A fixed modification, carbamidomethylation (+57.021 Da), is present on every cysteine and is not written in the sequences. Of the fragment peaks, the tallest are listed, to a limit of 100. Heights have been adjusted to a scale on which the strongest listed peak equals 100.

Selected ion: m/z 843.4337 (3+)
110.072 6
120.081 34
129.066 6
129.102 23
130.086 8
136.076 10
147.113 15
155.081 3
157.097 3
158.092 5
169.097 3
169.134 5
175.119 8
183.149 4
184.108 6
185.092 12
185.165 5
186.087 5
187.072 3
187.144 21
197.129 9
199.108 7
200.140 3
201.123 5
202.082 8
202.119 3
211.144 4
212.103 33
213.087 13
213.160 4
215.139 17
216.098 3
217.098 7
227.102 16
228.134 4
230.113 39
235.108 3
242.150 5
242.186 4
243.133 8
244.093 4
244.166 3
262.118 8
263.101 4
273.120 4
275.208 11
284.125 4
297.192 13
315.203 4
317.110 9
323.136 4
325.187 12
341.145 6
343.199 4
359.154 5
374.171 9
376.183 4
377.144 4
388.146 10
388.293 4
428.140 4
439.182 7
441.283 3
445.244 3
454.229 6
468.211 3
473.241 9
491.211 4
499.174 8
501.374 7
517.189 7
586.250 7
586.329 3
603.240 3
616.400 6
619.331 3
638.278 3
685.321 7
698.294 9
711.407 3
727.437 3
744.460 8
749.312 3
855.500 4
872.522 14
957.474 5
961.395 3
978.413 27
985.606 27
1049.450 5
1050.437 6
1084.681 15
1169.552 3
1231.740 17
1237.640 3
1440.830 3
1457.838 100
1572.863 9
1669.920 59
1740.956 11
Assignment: GATLEDSNAPDPEFVLQQDLLKK [very high]
Modifications: none
Molecular formula: C111H178N28O39
Mass error: -0.5 ppm
Backbone bonds with an ion: 17 of 22
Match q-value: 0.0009
Source protein: DNA replication licensing factor MCM2 (LOC118277869, A0A2H1WC07)
Position in protein: 670-692
Measured neutral mass: 2527.279 Da
Order not shown by the fragments: G1-A2, E5-N8, P12-E13
Peak annotations:
147.11: y1
275.21: y2
388.29: y3
501.37: y4
616.40: y5
744.46: y6
872.52: y7
985.61: y8
1084.68: y9
1231.74: y10
1457.84: y12
1572.86: y13
1669.92: y14
1740.96: y15
129.07: b2
230.11: b3
343.20: b4
129.10: y1-18
130.09: y1-17
727.44: y6-17
855.50: y7-17
212.10: b3-18
325.19: b4-18
454.23: b5-18
202.12: a3
315.20: a4
158.09: internal NA-28
169.10: internal AP
185.09: internal PD-28
185.17: internal VL-28
186.09: internal NA
187.14: internal TL-28
197.13: internal TL-18
199.11: internal PE-28
202.08: internal SN
213.09: internal PD
213.16: internal VL
215.14: internal TL
216.10: internal QD-28
227.10: internal PE
242.15: internal LQ
242.19: internal LK
243.13: internal LE
244.09: internal QD
273.12: internal SNA
284.13: internal APD
317.11: internal DSN
374.17: internal PEF
388.15: internal DSNA
439.18: internal PDPE
473.24: internal PEFV
586.25: internal PDPEF
685.32: internal PDPEFV
120.08: F immonium

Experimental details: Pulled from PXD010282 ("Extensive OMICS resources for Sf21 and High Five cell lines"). Species in the dataset: Spodoptera frugiperda and Trichoplusia ni. The protease used was trypsin. Note that fragments of known charge are reported as if singly charged.